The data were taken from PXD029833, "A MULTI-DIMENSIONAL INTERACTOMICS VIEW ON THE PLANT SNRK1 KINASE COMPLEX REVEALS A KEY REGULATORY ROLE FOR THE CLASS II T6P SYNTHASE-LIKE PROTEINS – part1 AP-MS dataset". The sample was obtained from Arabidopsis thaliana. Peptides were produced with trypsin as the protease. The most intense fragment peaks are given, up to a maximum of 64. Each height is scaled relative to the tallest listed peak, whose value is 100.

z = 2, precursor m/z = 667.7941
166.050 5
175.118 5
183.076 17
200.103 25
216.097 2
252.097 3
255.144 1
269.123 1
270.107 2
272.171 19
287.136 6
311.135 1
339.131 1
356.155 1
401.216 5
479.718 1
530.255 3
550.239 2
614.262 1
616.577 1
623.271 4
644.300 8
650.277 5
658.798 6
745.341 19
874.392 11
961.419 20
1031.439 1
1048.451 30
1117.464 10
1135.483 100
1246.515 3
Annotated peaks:
1135.48: y10
1048.45: y9
200.10: b2
961.42: y8
745.34: y6
272.17: y2
183.08: b2-NH3
874.39: y7
1117.46: y10-H2O
644.30: y5
287.14: b3
401.22: y3
175.12: y1
623.27: y11-H2O++
530.26: y4
1246.52: y11-NH3
270.11: b3-NH3
216.10: int. QS
356.16: b4-H2O
269.12: b3-H2O
255.14: y2-NH3
Top candidate: AQSSSETNEEPR
Match confidence: 99%
Mods: none | Formula: C51H83N17O25 | Calculated mass: 1333.5746 Da | Error: -0.7 ppm | Intensity explained: 91% | Cleavages seen: 10 of 11 | Observed mass: 1333.574 Da